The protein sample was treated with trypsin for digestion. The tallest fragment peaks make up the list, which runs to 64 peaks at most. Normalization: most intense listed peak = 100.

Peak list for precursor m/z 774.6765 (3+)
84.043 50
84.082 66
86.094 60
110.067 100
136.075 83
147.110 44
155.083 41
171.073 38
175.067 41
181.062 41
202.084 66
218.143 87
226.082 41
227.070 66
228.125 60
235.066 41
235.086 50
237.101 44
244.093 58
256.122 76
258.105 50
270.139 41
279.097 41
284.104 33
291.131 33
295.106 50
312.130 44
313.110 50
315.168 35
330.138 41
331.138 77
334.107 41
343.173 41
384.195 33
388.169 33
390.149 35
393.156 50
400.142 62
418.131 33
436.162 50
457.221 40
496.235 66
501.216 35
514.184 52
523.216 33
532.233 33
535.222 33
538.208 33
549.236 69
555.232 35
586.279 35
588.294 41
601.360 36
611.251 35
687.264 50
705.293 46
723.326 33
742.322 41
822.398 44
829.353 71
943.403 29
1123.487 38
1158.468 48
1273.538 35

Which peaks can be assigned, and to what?
- 147.110: y1 +K
- 218.143: y2 +A
- 496.235: y4 +DY
- 611.251: y5 +D
- 742.322: y6 +M
- 829.353: y7 +S
- 1158.468: y10 +SNQ
- 1273.538: y11 +D
- 235.066: b2 +M[Oxidation]S
- 436.162: b4 +SN
- 549.236: b5 +L
- 723.326: b7 +SS
- 822.398: b8 +V
- 258.105: b3-CH4SO
- 418.131: b4-H2O
- 705.293: b7-H2O
- 312.130: SNQ-H2O internal
- 315.168: SNL internal
- 330.138: SNQ internal
- 334.107: SMD internal
- 84.043: imm. Q-NH3
- 84.082: imm. K-NH3
- 86.094: imm. L/I
- 136.075: imm. Y

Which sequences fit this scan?
#1 M[Oxidation]SSNLSSVVQDSNQSMDDYAK	99%

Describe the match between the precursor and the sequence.
Calculation gives m/z 774.6669, hence an error of +12.4 ppm.

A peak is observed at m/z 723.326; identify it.
That peak, m/z 723.326, is b7: the first 7 residues (MSSNLSS), charge 1+.

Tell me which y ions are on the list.
y1, y2, y4, y5, y6, y7, y10 and y11.

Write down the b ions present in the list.
b2, b4, b5, b7 and b8.